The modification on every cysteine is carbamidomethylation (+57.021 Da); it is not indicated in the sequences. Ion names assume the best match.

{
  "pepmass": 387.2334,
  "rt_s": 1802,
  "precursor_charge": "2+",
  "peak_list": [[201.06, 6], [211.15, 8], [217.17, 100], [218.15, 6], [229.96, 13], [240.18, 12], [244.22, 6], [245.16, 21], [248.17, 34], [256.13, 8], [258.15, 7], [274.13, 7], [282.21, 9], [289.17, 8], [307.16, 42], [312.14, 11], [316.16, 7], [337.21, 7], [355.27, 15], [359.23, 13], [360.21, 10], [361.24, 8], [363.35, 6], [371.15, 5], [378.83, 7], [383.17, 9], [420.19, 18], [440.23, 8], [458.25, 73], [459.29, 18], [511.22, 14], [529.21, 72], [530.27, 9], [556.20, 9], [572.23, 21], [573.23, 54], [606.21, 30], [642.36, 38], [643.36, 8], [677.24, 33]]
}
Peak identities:
  248.17 y2+
  361.24 y3+
  458.25 y4+
  529.21 y5+
  642.36 y6+
  245.16 b2+
  316.16 b3+
  440.23 y4-H2O+
  256.13 y5-H2O++
  217.17 a2+
  459.29 y4+ iso1
  530.27 y5+ iso1
  643.36 y6+ iso1
Assignment: MLAPLTK
Estimated confidence: high
Modified residues: none; Formula: C35H64N8O9S; Calculated monoisotopic mass: 772.4517 Da; Intensity explained: 51%; Bond coverage: 5 of 6; From protein: Probable inactive metalloprotease YmfF (ymfF, O31764); Location: 33-39; Protein's organism: Bacillus subtilis; Order not shown by the fragments: T6-K7

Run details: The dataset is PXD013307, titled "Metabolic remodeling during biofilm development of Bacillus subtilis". The sample was prepared from Bacillus subtilis subsp. subtilis NCIB 3610 = ATCC 6051 = DSM 10. Conditions of this sample: strain: NCIB 3610; material: pellicle biofilm cells; time: 28 h. The digesting enzyme was trypsin. Fragmentation type: HCD. The fragment scans are low resolution (about ±0.5 m/z).